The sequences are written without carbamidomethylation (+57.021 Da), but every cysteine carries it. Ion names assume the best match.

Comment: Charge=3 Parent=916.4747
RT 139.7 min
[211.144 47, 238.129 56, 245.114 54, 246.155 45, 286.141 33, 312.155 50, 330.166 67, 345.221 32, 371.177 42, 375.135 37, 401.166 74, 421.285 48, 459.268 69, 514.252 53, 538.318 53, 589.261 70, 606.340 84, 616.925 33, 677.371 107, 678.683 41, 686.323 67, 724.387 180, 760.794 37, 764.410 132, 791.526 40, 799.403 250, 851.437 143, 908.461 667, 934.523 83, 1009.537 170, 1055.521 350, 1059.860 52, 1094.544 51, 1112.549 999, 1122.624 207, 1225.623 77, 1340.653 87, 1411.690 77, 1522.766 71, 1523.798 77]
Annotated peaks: 246.155: y2, 345.221: y3, 459.268: y4, 606.340: y5, 677.371: y6, 764.410: y7, 851.437: y8, 908.461: y9, 1055.521: y10, 1112.549: y11, 1225.623: y12, 1340.653: y13, 1411.690: y14, 330.166: b3, 589.261: b5, 686.323: b6, 799.403: b7, 1009.537: b9, 1122.624: b10, 1522.766: b14, 1094.544: y11-H2O, 312.155: b3-H2O, 211.144: PL internal, 286.141: VDA internal, 371.177: CPL internal, 375.135: DVC internal, 401.166: VDAD internal
Match: ITDVCPLPLLVDADIGFGSSAFNVAR 99%
Modifications: only the fixed ones; Molecular formula: C123H195N31O38S; Calculated mass: 2746.4000 Da; Bond coverage: 19 of 25; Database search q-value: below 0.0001; Neutral mass: 2746.402 Da; Order not shown by the fragments: I1-D3, V4-C5, P8-L9, V11-D12, A25-R26

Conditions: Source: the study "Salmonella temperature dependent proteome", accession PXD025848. The sample originates from Salmonella enterica subsp. enterica serovar Typhimurium str. 14028S. The sample was digested using trypsin. The instrument in this experiment was Q Exactive.